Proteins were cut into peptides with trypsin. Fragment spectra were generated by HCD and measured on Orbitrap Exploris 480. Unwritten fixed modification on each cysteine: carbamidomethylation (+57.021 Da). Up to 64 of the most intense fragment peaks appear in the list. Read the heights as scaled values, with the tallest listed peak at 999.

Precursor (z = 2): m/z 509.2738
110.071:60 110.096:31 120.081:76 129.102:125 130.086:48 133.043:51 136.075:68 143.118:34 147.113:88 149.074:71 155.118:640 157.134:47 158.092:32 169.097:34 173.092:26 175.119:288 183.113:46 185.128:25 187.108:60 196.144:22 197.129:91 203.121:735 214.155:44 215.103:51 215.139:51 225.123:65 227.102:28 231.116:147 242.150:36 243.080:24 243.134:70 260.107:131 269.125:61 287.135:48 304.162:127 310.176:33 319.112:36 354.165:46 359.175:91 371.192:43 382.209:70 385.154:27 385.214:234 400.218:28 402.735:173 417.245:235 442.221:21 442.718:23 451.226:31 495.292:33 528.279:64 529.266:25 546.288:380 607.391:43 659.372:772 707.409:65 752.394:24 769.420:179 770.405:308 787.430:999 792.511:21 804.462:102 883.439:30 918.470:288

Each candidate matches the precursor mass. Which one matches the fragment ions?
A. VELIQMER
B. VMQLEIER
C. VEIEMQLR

The answer is B. A count of matched b and y ions gives 3 for A, 9 for B and 2 for C.

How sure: high, 99%
Identified fragments:
ion	m/z
y1	175.119
y2	304.162
y3	417.245
y4	546.288
y5	659.372
y6	787.430
y7	918.470
b2	231.116
b3	359.175
y1-NH3	158.092
y2-NH3	287.135
y3-NH3	400.218
y4-H2O	528.279
y4-NH3	529.266
y6-H2O	769.420
y6-NH3	770.405
y6-H2O++	385.214
y7-NH3++	451.226
a2	203.121
int. QL-CO	214.155
int. LE-CO	215.139
int. LE-H2O	225.123
int. QL	242.150
int. LE	243.134
int. MQ	260.107
int. QLE	371.192